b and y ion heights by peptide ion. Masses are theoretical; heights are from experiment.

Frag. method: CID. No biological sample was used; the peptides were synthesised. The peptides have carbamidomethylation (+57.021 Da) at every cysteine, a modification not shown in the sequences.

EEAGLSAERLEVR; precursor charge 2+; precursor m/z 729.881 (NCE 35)
274.187 44 y2
330.130 1 b3
387.151 2 b4
403.230 3 y3
436.751 1 y7^2+
472.228 2 b9^2+
480.267 2 y8^2+
500.235 3 b5
516.314 7 y4
528.770 2 b10^2+
536.809 4 y9^2+
565.320 9 y10^2+
587.267 2 b6
593.291 3 b11^2+
600.838 100 y11^2+
642.825 2 b12^2+
658.304 3 b7
665.360 30 y12^2+
672.415 20 y5
787.347 12 b8
801.458 2 y6
872.495 1 y7
943.448 14 b9
959.527 3 y8
1056.532 9 b10
1185.575 81 b11
1284.643 14 b12

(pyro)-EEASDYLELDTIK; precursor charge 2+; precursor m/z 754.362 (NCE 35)
241.082 3 b2
260.197 5 y2
312.119 8 b3
359.703 4 y6^2+
361.245 17 y3
399.151 5 b4
416.245 3 y7^2+
476.271 54 y4
514.178 34 b5
555.290 2 y9^2+
589.356 58 y5
598.806 7 y10^2+
634.324 25 y11^2+
677.241 78 b6
698.846 8 y12^2+
718.398 100 y6
790.325 66 b7
831.482 80 y7
919.368 40 b8
994.546 33 y8
1032.452 41 b9
1109.573 18 y9
1147.479 10 b10
1196.604 5 y10
1248.527 8 b11
1361.611 10 b12

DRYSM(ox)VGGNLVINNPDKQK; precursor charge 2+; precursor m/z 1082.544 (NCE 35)
403.266 15 y3
615.346 15 y5
729.389 10 y6
843.432 15 y7
945.462 5 b17^2+
956.516 20 y8
1009.492 40 b18^2+
1025.031 100 y18^2+
1055.584 15 y9
1208.573 20 b11
1321.657 20 b12
1396.754 5 y13
1435.700 10 b13
1549.743 15 b14
1761.823 25 b16

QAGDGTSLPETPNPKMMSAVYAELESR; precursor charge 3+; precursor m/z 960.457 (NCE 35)
504.278 2 y4
530.221 1 b6
633.320 3 y5
693.823 4 y12^2+
704.357 5 y6
730.337 4 b8
747.365 1 b15^2+
806.397 5 y14^2+
812.885 2 b16^2+
867.421 10 y7
878.406 2 b17^2+
911.945 10 y16^2+
921.922 2 b18^2+
966.489 3 y8
1026.990 2 y18^2+
1037.526 3 y9
1057.480 2 b11
1075.516 100 y19^2+
1124.025 2 b22^2+
1124.558 5 y10
1132.058 7 y20^2+
1154.532 1 b12
1175.574 17 y21^2+
1188.546 1 b23^2+
1226.098 5 y22^2+
1254.609 16 y23^2+
1255.599 13 y11
1268.575 3 b13
1312.123 2 y24^2+
1340.633 11 y25^2+
1376.152 1 y26^2+
1386.639 3 y12

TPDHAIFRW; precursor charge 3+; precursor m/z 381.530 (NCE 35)
199.108 4 b2
205.097 7 y1
226.100 3 b4^2+
254.637 3 y3^2+
261.619 6 b5^2+
311.179 5 y4^2+
318.161 8 b6^2+
346.698 4 y5^2+
361.198 12 y2
415.227 8 y6^2+
451.194 8 b4
469.746 7 b8^2+
472.741 25 y7^2+
508.267 34 y3
521.267 100 y8^2+
522.231 55 b5
621.351 10 y4
692.388 3 y5

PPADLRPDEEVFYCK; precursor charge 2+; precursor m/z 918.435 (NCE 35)
266.150 2 b3
307.143 29 y2
374.211 5 b7^2+
381.177 68 b4
431.725 9 b8^2+
470.207 32 y3
487.718 7 y7^2+
494.261 9 b5
496.246 15 b9^2+
545.232 6 y8^2+
560.767 12 b10^2+
593.758 9 y9^2+
610.301 19 b11^2+
617.275 36 y4
650.362 36 b6
671.808 7 y10^2+
683.836 17 b12^2+
716.344 35 y5
728.350 100 y11^2+
747.415 10 b7
765.367 39 b13^2+
785.864 10 y12^2+
821.383 36 y13^2+
845.386 82 y6
862.442 92 b8
869.909 58 y14^2+
974.429 59 y7
991.484 23 b9
1089.456 5 y8
1120.527 41 b10
1186.509 31 y9
1219.595 42 b11
1342.610 8 y10
1366.664 49 b12
1455.694 69 y11
1529.727 37 b13
1641.758 2 y13
1689.758 6 b14
1738.811 2 y14

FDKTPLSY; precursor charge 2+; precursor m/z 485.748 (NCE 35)
182.081 76 y1
263.103 40 b2
269.113 100 y2
295.153 1 b5^2+
351.695 2 b6^2+
382.197 3 y3
391.198 16 b3
395.211 28 b7^2+
479.250 14 y4
492.245 19 b4
580.298 19 y5
589.298 2 b5
702.382 100 b6
708.393 82 y6
789.414 100 b7
823.420 19 y7

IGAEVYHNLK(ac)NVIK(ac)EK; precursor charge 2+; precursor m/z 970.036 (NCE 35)
276.155 1 y2
371.193 3 b4
446.261 51 y3
470.261 3 b5
528.327 1 y8^2+
559.345 32 y4
584.311 5 b10^2+
585.348 2 y9^2+
633.324 6 b6
641.333 14 b11^2+
653.878 17 y10^2+
658.413 15 y5
690.867 17 b12^2+
735.409 19 y11^2+
747.409 3 b13^2+
770.383 44 b7
772.456 41 y6
784.943 21 y12^2+
832.462 7 b14^2+
849.465 13 y13^2+
884.426 39 b8
896.983 8 b15^2+
913.494 29 y15^2+
942.562 49 y7
997.510 29 b9
1055.646 34 y8
1167.616 51 b10
1169.689 92 y9
1281.659 24 b11
1306.748 100 y10
1380.727 66 b12
1469.811 57 y11
1493.811 82 b13
1568.880 8 y12
1663.917 24 b14
1792.959 6 b15

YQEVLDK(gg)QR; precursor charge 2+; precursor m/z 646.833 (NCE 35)
292.129 51 b2
303.178 12 y2
387.217 2 y5^2+
421.172 41 b3
501.272 6 y7^2+
520.240 30 b4
545.315 41 y3
565.302 5 y8^2+
633.324 18 b5
660.342 71 y4
748.351 18 b6
773.426 97 y5
872.495 57 y6
990.489 9 b7
1001.537 100 y7
1118.548 10 b8

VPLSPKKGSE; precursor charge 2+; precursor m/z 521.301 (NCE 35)
197.128 6 b2
235.092 1 y2
292.114 4 y3
310.213 4 b3
323.182 2 y6^2+
366.698 2 y7^2+
397.245 5 b4
420.209 3 y4
423.240 6 y8^2+
447.774 7 b9^2+
471.766 100 y9^2+
548.304 1 y5
645.357 18 y6
732.389 18 y7
750.487 3 b7
845.473 12 y8
942.525 3 y9

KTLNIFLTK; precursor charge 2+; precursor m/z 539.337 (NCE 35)
230.150 8 b2
248.160 12 y2
343.234 2 b3
361.245 8 y3
457.277 2 b4
466.284 2 b8^2+
475.289 1 y8^2+
508.313 23 y4
570.361 7 b5
621.397 9 y5
717.429 7 b6
735.440 21 y6
830.513 18 b7
848.524 51 y7
931.561 31 b8
949.572 100 y8

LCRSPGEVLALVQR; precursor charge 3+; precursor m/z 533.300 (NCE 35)
175.119 4 y1
258.169 1 y4^2+
293.687 3 y5^2+
303.178 17 y2
350.229 17 y6^2+
399.763 6 y7^2+
400.690 11 b7^2+
402.246 64 y3
430.223 1 b3
450.224 97 b8^2+
492.795 25 y9^2+
506.766 82 b9^2+
515.330 72 y4
517.255 4 b4
542.284 41 b10^2+
584.838 6 y11^2+
586.367 100 y5
598.826 40 b11^2+
648.361 25 b12^2+
662.888 6 y12^2+
671.329 1 b6
699.451 48 y6
712.390 17 b13^2+
742.904 2 y13^2+
798.520 5 y7
800.372 14 b7
899.440 19 b8
984.584 1 y9
1012.524 2 b9
1083.562 2 b10